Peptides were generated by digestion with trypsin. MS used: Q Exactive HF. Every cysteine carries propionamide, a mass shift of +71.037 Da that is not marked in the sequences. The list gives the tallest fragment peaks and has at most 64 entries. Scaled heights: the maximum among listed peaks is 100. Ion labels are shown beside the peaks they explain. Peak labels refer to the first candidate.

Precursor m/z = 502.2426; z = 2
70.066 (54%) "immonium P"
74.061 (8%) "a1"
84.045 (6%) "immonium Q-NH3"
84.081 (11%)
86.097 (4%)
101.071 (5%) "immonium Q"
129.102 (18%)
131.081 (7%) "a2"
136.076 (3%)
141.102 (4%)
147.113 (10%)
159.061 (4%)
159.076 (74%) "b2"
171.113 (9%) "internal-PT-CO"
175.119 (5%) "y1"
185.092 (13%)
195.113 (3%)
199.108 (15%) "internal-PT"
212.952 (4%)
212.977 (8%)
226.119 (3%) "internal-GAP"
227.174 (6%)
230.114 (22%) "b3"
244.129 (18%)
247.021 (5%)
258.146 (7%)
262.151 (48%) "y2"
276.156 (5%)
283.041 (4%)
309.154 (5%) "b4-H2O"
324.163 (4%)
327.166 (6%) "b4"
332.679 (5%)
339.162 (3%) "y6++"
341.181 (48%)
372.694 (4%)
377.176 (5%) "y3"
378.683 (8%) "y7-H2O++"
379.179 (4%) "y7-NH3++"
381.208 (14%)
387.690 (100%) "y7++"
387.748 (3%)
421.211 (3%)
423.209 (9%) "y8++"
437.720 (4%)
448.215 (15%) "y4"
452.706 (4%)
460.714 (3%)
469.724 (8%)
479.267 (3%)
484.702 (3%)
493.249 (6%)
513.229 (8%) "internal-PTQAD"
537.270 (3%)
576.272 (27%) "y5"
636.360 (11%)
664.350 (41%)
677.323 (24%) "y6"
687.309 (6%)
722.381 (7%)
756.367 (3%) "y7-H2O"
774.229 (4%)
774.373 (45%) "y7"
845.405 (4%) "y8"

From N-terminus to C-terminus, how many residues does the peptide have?
A total of 10 residues.

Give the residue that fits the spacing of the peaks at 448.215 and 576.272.
Difference 128.057, in line with glutamine (Q) (residue mass 128.059).

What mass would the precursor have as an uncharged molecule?
In daltons, 1002.471, from (m/z − 1.00728) × 2.

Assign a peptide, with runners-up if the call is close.
TGAPTQADSR
Est. probability: 99%

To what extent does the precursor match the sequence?
Computed m/z 502.2438, giving -2.4 ppm error.

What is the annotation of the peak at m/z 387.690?
Assignment for m/z 387.690: y7++, i.e. the last 7 residues (PTQADSR), charge 2+.